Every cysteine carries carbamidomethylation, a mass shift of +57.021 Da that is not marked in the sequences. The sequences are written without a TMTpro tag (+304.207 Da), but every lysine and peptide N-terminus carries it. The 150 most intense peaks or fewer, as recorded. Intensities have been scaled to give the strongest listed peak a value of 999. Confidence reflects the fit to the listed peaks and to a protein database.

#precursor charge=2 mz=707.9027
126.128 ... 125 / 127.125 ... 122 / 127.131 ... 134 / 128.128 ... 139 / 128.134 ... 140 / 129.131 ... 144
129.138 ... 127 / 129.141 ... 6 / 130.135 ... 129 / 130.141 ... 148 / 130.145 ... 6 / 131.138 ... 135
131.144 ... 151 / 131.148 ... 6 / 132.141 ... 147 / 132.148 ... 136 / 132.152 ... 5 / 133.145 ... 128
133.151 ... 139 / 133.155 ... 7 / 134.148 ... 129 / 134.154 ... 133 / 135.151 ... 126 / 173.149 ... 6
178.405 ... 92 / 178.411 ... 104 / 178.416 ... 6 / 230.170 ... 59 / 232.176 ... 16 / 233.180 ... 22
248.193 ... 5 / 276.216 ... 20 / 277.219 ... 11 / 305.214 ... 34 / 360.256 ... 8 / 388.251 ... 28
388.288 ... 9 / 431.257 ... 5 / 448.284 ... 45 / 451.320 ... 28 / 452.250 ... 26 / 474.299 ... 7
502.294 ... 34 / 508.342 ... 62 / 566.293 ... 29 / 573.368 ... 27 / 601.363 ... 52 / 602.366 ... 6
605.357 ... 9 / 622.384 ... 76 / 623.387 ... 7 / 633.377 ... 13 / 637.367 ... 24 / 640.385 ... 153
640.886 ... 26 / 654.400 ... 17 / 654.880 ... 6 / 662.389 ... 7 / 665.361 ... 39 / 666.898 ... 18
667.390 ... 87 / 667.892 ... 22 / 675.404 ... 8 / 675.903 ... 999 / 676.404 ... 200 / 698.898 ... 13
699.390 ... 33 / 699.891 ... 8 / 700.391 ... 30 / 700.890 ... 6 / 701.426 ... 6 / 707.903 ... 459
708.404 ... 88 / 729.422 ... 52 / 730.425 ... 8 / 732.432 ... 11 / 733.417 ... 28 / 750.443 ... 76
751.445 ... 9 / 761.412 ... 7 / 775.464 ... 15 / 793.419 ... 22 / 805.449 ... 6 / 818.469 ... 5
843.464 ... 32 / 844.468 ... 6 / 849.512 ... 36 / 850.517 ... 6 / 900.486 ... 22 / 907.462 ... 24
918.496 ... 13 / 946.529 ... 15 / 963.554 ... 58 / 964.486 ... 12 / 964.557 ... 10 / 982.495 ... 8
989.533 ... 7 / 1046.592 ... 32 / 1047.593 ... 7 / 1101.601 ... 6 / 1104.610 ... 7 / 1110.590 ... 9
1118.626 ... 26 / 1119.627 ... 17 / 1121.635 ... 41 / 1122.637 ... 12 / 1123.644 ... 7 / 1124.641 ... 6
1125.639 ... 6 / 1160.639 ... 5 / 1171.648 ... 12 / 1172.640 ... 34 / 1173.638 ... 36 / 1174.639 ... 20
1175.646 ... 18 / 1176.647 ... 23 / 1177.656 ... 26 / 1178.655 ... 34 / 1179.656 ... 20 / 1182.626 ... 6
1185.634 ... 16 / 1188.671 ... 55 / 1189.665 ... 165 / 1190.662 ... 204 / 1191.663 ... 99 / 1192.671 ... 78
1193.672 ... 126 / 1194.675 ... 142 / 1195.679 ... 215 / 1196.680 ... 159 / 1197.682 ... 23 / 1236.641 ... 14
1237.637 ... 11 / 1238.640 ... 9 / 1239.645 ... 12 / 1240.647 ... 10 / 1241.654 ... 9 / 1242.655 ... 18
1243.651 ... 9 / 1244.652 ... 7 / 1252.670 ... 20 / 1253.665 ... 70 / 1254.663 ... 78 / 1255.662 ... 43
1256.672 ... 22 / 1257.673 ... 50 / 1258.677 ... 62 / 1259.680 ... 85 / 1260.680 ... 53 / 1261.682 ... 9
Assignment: M(+15.99)NVQNGK
Match confidence: 0.90
Modifications: oxidation on M1
Chemical formula: C47[13C]14H105N13[15N]4O18S
Theoretical neutral mass: 1413.7895 Da
Bonds covered: 6 of 6
From protein: Amyloid-beta precursor protein (APP, P05067)
Taxon: Homo sapiens
Cleavage: one end was not made by the enzyme
Peak identities: {"451.320": "y1", "508.342": "y2", "622.384": "y3", "750.443": "y4", "849.512": "y5", "963.554": "y6", "452.250": "b1", "566.293": "b2", "665.361": "b3", "793.419": "b4", "907.462": "b5", "964.486": "b6", "605.357": "y3-17", "732.432": "y4-18", "733.417": "y4-17", "946.529": "y6-17", "502.294": "b2-64", "601.363": "b3-64", "729.422": "b4-64", "843.464": "b5-64", "900.486": "b6-64", "637.367": "a3", "675.903": "precursor-64(2+)", "698.898": "precursor-18(2+)", "699.390": "precursor-17(2+)", "707.903": "precursor(2+)", "305.214": "intact tag", "126.128": "reporter", "127.125": "reporter", "127.131": "reporter", "128.128": "reporter", "128.134": "reporter", "129.131": "reporter", "129.138": "reporter", "129.141": "reporter", "130.135": "reporter", "130.141": "reporter", "130.145": "reporter", "131.138": "reporter", "131.144": "reporter", "131.148": "reporter", "132.141": "reporter", "132.148": "reporter", "132.152": "reporter", "133.145": "reporter", "133.151": "reporter", "133.155": "reporter", "134.148": "reporter", "134.154": "reporter", "135.151": "reporter", "602.366": "b3-64+i", "623.387": "y3+i", "676.404": "precursor-64(2+)+i", "699.891": "precursor-17(2+)+i", "708.404": "precursor(2+)+i", "730.425": "b4-64+i", "751.445": "y4+i", "844.468": "b5-64+i", "850.517": "y5+i", "964.557": "y6+i"}

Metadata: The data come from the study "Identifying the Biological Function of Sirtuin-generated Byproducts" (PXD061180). Species sampled: Homo sapiens. Sample details: strain: HCT116; material: cell lysate; extract: soluble fraction after 48-58 °C heat gradient; multiplexed treatments: water control, O-acetyl-ADP-ribose, ADP-ribose, nicotinamide, NAD, AMP (1 mM each). Proteins were digested with trypsin. Spectra were recorded on Orbitrap Fusion Lumos using HCD fragmentation.